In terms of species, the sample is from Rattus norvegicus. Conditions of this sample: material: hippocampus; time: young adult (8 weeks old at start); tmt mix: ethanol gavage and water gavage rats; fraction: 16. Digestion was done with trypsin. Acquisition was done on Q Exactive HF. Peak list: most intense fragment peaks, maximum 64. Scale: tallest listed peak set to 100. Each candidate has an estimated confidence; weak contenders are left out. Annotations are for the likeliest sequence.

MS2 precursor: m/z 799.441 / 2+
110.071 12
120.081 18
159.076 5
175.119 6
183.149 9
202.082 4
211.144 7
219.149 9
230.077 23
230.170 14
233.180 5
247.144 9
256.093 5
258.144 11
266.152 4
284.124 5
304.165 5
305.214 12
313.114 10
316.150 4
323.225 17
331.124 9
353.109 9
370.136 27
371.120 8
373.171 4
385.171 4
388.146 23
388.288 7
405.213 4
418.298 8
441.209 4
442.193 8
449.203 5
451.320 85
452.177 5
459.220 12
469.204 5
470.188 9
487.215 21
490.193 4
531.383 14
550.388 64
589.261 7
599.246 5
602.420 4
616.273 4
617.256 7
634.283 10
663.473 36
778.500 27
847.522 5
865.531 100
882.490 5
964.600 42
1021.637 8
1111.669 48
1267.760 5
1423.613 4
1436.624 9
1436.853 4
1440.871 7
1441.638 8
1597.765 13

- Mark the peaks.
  {"y1": 451.32, "y2": 550.39, "y3": 663.47, "y4": 778.50, "y5": 865.53, "y6": 964.60, "y7": 1111.67, "y9": 1267.76, "b2": 230.08, "b3": 331.12, "b4": 388.15, "b5": 487.22, "b6": 634.28, "y5-H2O": 847.52, "b3-H2O": 313.11, "b4-H2O": 370.14, "b4-NH3": 371.12, "b5-H2O": 469.20, "b5-NH3": 470.19, "b6-H2O": 616.27, "b6-NH3": 617.26, "a2": 202.08, "a5": 459.22, "int. TG": 159.08, "int. VF-CO": 219.15, "int. VF": 247.14, "int. TGV": 258.14, "int. GVF": 304.17, "int. SDI": 316.15, "int. DTGV": 373.17, "int. TGVF": 405.21, "int. FVSD": 449.20, "immonium F": 120.08, "whole tag": 305.21}

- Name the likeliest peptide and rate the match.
  NDTGVFVSDIVK(tmtpro)
ID confidence: secure, 99%